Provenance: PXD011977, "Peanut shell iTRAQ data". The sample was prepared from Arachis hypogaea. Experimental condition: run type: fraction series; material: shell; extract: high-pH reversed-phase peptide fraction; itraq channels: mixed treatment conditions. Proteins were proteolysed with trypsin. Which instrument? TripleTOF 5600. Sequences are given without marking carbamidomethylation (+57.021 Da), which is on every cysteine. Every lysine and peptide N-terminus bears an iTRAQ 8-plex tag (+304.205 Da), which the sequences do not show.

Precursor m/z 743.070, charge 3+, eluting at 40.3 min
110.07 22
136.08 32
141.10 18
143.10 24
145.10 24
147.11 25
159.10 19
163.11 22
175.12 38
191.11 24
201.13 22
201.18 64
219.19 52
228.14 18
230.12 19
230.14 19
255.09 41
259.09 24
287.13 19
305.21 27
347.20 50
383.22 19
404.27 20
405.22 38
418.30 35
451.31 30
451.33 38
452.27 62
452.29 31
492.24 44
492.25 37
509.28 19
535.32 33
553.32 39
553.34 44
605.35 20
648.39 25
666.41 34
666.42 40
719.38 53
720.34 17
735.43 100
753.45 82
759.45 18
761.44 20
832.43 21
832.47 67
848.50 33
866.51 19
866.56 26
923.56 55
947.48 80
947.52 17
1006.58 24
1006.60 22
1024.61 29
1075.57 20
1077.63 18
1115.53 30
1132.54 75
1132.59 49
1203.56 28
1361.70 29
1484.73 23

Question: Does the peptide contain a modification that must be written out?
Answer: No, none.

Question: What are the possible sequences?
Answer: FTLSLGTAGQDLNLSTER
How sure: secure, 99%
Other possibilities: -

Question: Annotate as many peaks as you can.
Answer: 735.43 = b4-H2O, 753.45 = b4, 947.48 = y8, 1132.54 = y10, 832.47 = y7, 452.27 = b1, 923.56 = b6, 492.24 = y4, 553.34 = b2, 405.22 = y3, 175.12 = y1, 666.41 = b3, 848.50 = b5-H2O, 535.32 = b2-H2O, 1115.53 = y10-NH3, 1024.61 = b7, 648.39 = b3-H2O, 1006.58 = b7-H2O, 201.13 = internal LS, 866.51 = b5, 1077.63 = b8-H2O

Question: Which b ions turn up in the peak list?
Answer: b1, b2, b3, b4, b5, b6 and b7.